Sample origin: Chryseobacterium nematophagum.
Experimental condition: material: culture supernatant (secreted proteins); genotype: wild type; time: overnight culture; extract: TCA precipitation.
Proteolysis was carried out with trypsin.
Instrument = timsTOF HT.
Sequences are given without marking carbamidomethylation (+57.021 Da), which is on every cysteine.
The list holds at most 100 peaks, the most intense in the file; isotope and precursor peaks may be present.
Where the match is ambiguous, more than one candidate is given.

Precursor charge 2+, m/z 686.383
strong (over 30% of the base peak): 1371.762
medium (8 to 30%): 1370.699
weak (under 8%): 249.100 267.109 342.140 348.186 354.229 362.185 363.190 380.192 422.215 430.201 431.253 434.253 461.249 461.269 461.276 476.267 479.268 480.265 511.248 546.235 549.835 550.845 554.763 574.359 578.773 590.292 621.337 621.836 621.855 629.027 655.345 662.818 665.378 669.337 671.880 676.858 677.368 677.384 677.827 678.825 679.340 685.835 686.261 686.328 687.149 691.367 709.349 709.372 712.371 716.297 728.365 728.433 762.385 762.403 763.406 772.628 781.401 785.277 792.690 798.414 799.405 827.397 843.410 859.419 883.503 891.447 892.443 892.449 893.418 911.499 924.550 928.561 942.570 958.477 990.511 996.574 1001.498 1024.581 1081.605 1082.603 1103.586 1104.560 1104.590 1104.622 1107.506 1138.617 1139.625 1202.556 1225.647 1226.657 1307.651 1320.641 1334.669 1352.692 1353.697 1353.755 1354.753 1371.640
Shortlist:
1) SGERPVTAILGGSK 60%
Ions assigned: 348.19 = y4, 430.20 = b4, 461.27 = y5, 549.84 = y11 2+, 574.36 = y6, 677.38 = p-H2O 2+, 709.37 = b7-H2O, 728.43 = y8-H2O, 798.41 = b8, 883.50 = a9, 911.50 = b9, 924.55 = y10-H2O, 942.57 = y10, 1024.58 = b10, 1081.61 = b11, 1082.60 = b11 13C, 1138.62 = b12, 1139.63 = b12 13C, 1225.65 = b13, 1371.76 = p
Likely interfering peptide: EHLVEATNTEVK/2 at m/z 685.35, with 267.11 = b2, 380.19 = b3, 679.34 = b6, 691.37 = y6, 762.40 = y7, 891.45 = y8, 990.51 = y9